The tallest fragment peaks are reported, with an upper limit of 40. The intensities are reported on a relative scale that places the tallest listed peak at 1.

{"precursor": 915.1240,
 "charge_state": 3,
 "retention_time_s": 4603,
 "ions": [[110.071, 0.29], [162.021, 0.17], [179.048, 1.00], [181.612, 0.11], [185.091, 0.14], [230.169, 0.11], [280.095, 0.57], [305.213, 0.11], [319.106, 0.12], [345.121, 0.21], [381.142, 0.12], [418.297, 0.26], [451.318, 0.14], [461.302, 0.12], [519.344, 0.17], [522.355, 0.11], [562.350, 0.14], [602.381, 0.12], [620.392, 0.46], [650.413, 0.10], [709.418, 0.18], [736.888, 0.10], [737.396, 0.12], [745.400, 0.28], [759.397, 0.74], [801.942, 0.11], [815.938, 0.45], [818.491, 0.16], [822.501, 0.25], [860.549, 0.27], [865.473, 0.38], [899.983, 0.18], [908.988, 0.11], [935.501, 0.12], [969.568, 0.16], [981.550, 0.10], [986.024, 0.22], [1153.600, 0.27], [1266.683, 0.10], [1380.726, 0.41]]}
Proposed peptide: (tmtpro)-LTTPTYGDLNHLVSATMSGVTTC(cam)
Match probability: 0.99
PTMs: a TMTpro tag on the N-terminus and carbamidomethylation on C23 | Monoisotopic mass: 2742.3529 Da | Precursor neutral mass: 2742.350 Da | Order not fixed by the main ion series: P4-T5, G7-D8, A15-V20
Fragment assignments:
| m/z | ion |
|---|---|
| 179.048 | y1 +C(cam) |
| 280.095 | y2 +T |
| 381.142 | y3 +T |
| 418.297 | b1 +(tmtpro)-L |
| 519.344 | b2 +T |
| 620.392 | b3 +T |
| 818.491 | b5 +PT |
| 981.550 | b6 +Y |
| 1153.600 | b8 +GD |
| 1266.683 | b9 +L |
| 1380.726 | b10 +N |
| 759.397 | b11++ +H |
| 815.938 | b12++ +L |
| 865.473 | b13++ +V |
| 908.988 | b14++ +S |
| 602.381 | b3-H2O |
| 899.983 | b14-H2O++ |
| 935.501 | b15-H2O++ |
| 986.024 | b16-H2O++ |
| 110.071 | imm(H) |
| 305.213 | tag ion |

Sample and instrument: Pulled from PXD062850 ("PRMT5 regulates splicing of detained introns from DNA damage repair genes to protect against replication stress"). Taxon: Homo sapiens. The study asks why Merkel cell carcinoma cells are sensitive to PRMT5 inhibition. Cells were treated with a PRMT5 inhibitor for 4, 8 or 12 days and profiled by multiplexed TMT proteomics, alongside CRISPR screening and transcriptome analysis of detained intron splicing. Sample conditions: material: Merkel cell carcinoma cells. Digestion enzyme: trypsin. Mass spectrometer: Orbitrap Eclipse. Fragmentation method: HCD.